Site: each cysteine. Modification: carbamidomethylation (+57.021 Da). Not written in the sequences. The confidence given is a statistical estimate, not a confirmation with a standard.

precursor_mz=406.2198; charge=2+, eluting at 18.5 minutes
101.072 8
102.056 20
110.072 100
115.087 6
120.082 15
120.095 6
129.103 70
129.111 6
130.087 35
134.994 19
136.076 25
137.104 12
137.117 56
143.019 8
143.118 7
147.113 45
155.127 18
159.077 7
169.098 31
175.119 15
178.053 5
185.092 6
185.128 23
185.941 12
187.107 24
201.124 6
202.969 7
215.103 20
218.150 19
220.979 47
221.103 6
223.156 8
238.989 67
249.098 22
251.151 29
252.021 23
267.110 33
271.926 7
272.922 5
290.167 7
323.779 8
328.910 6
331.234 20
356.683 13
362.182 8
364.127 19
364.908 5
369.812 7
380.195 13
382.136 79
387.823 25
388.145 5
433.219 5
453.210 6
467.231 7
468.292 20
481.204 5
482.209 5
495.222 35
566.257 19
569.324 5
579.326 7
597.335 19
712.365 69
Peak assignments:
102.056,imm(E)
110.072,imm(H)
129.103,y1-H2O
130.087,y1-NH3
147.113,y1
187.107,a2
201.124,y2-NH3
215.103,b2
218.150,y2
290.167,y5-H2O 2+
331.234,y3
356.683,y6 2+
362.182,internal EHL-H2O
364.127,internal DEH-H2O
380.195,internal EHL
382.136,internal DEH
453.210,a4
468.292,y4
481.204,b4
495.222,internal DEHL
579.326,y5-H2O
597.335,y5
712.365,y6
Peptide call: VDEHLAK
Match probability: 99%
Formula: C35H58N10O12
Precursor error: +1.8 ppm
Explained intensity: 51%
Backbone bonds with an ion: 6 of 6
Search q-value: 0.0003
Protein match: Annexin A3 (ANXA3, P12429)
Position in protein: 170-176

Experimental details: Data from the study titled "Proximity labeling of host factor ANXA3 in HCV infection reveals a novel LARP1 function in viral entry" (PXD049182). The study looks for host proteins near annexin A3 (ANXA3) in hepatitis C virus-infected hepatoma cells, using BioID2 proximity labeling with SILAC quantification. ANXA3-BioID2 or BioID2-only cells, HCV-infected or uninfected, were biotin-labeled. Conditions of this sample: organism: Homo sapiens; hepatitis C virus; strain: Huh7.5; material: cell lysate streptavidin pull-down; extract: biotinylated proteins, streptavidin enrichment, in-gel trypsin digest. The digestion used trypsin. Fragmentation by HCD; spectra measured on Q Exactive.